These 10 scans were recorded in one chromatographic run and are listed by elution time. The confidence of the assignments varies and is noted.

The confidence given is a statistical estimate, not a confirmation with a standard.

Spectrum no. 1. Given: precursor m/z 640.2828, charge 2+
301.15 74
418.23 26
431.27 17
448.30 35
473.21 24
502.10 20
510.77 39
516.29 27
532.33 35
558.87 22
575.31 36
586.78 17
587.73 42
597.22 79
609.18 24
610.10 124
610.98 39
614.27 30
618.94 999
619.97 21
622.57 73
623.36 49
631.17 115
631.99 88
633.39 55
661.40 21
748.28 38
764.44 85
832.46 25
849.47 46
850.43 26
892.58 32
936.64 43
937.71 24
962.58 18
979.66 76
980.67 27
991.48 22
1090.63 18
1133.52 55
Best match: (+43.01)-SEQQMTNEAAK [85%] / anything else [15%]
Assigned peaks: 418.23: y4, 510.77: y9²⁺, 516.29: b4, 532.33: y5, 575.31: y10²⁺, 631.17: p-H2O²⁺, 633.39: y6, 748.28: b6, 764.44: y7, 892.58: y8, 991.48: b8, 1133.52: b10

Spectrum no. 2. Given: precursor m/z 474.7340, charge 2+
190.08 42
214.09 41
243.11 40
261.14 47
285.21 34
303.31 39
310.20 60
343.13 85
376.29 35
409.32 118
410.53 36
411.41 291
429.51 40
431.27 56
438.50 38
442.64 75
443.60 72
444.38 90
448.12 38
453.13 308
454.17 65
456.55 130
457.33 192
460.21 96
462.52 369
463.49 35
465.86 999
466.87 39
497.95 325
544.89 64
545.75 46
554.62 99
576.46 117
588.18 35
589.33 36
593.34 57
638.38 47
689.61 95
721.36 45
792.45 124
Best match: (+43.01)-IAQTETDK [50%] / anything else [50%]
Assigned peaks: 457.33: b4, 465.86: p-H2O²⁺, 593.34: y5, 721.36: y6, 792.45: y7

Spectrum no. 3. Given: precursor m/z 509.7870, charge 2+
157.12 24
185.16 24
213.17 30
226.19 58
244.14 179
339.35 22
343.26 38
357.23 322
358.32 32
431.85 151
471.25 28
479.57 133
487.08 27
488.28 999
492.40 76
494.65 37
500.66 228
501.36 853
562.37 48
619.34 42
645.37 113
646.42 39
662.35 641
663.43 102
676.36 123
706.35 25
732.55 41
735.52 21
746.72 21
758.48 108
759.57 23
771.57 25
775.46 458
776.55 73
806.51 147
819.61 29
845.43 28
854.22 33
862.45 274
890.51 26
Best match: (+43.01)-RLSFDLPK [70%] / anything else [30%]
Assigned peaks: 226.19: y2-H2O, 244.14: y2, 357.23: y3, 358.32: y3 isotope, 500.66: p-H2O²⁺, 619.34: y5, 645.37: b5-NH3, 646.42: b5-NH3 isotope, 662.35: b5, 663.43: b5 isotope, 706.35: y6, 758.48: b6-NH3, 759.57: b6-NH3 isotope, 775.46: b6, 776.55: b6 isotope

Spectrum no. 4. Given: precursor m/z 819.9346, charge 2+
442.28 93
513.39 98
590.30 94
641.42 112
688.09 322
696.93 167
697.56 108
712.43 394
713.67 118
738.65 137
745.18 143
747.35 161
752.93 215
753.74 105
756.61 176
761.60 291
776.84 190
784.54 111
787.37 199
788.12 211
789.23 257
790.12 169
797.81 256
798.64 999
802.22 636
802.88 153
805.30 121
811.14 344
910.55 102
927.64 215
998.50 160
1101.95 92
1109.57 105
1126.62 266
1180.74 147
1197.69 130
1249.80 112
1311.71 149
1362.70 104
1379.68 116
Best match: K(+43.01)FAHTDAIAQAGGPLV [20%] / (+43.01)-KFAHTDAIAQAGGPLV [15%] / anything else [65%]
Too few site-determining ions to place the modification firmly.
Assigned peaks (best match): 442.28: y5, 513.39: y6, 641.42: y7, 712.43: y8, 761.60: b15²⁺, 811.14: p-H2O²⁺, 910.55: b8-NH3, 927.64: b8, 998.50: b9, 1109.57: b10-NH3, 1126.62: b10, 1197.69: b11, 1249.80: y13, 1311.71: b13

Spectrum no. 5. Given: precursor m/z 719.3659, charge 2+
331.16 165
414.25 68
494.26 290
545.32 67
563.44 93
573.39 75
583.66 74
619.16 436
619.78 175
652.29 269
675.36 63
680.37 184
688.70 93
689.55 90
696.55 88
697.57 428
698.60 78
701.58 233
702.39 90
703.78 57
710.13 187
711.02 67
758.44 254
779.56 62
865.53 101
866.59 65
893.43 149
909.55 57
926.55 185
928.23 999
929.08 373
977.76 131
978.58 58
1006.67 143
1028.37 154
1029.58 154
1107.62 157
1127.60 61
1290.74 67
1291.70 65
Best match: (+43.01)-SDSVLNVSVYPSK [75%] / anything else [25%]
Assigned peaks: 331.16: y3, 414.25: b4-H2O, 494.26: y4, 545.32: b5, 680.37: y6, 710.13: p-H2O²⁺, 758.44: b7, 779.56: y7, 893.43: y8, 926.55: b9-H2O, 1006.67: y9, 1107.62: b10, 1290.74: y12-NH3

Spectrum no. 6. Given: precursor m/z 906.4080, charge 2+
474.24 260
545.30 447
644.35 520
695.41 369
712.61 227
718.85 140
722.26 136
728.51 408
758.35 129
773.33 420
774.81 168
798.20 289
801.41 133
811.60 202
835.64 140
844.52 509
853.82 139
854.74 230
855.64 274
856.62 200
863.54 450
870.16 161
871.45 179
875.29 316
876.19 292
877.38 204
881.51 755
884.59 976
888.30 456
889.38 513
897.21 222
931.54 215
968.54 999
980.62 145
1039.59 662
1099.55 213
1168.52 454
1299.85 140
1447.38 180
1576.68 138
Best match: (+43.01)-TEAEAVEASWNDTFAK [90%]
Assigned peaks: 474.24: b4, 545.30: b5, 644.35: b6, 695.41: y6, 773.33: b7, 844.52: b8, 881.51: y7, 931.54: b9, 968.54: y8, 1039.59: y9, 1099.55: b10-H2O, 1168.52: y10, 1576.68: b14-H2O

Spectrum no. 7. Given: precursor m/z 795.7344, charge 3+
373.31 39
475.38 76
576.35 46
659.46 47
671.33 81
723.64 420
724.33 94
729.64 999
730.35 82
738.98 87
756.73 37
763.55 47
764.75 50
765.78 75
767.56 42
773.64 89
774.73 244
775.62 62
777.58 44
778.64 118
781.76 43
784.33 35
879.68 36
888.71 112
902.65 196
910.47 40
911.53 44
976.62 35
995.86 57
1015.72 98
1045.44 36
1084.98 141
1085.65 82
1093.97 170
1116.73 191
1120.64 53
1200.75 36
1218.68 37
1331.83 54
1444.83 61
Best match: (+43.01)-GVPVDVINTVHYGTC(+57.02)NGAEVLK [40%] / anything else [60%]
Assigned peaks: 724.33: y13²⁺, 729.64: y20³⁺, 730.35: y7, 774.73: y14²⁺, 888.71: y16²⁺, 910.47: a9, 995.86: y18²⁺, 1084.98: y20-H2O²⁺ or y20-NH3²⁺, 1093.97: y20²⁺

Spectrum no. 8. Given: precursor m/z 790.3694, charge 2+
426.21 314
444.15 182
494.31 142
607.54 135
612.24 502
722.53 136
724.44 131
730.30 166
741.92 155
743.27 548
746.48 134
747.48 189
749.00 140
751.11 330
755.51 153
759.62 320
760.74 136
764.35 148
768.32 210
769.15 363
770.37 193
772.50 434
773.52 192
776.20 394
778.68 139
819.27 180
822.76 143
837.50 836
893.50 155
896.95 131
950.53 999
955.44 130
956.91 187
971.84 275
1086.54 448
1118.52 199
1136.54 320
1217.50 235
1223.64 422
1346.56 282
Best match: (+43.01)-AELSWLDDLMESK [85%] / anything else [15%]
Assigned peaks: 426.21: b4-H2O, 444.15: b4, 494.31: y4, 607.54: y5, 612.24: b5-H2O or y10²⁺, 722.53: y6, 743.27: b6, 819.27: y7-H2O, 837.50: y7, 950.53: y8, 955.44: b8-H2O, 1086.54: b9, 1118.52: y9-H2O, 1136.54: y9, 1217.50: b10, 1223.64: y10, 1346.56: b11

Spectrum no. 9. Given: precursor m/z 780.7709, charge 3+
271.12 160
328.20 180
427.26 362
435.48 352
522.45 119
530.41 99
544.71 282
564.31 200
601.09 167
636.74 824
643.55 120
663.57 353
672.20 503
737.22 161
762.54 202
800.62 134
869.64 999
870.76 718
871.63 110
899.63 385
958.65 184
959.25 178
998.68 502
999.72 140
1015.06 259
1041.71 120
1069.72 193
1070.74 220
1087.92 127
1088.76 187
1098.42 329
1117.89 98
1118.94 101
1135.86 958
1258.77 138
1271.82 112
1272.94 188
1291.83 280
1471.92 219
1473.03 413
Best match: no reliable match

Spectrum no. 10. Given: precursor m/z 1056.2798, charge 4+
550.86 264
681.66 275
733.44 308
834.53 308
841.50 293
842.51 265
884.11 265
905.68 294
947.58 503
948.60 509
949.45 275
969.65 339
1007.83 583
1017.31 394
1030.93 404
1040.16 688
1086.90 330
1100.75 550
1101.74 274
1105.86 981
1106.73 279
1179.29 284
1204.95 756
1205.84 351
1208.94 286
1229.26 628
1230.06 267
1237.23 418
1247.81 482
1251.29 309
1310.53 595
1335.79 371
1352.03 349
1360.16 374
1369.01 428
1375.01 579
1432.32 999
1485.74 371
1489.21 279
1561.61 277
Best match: unknown

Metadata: The sample derives from Bacillus subtilis subsp. subtilis str. 168. Sample conditions: strain: 168 trp+; material: cells; extract: Lys-C digest; method: LTQ Orbitrap Elite, CID. The data were collected using CID fragmentation. The fragment scans are low resolution (about ±0.5 m/z).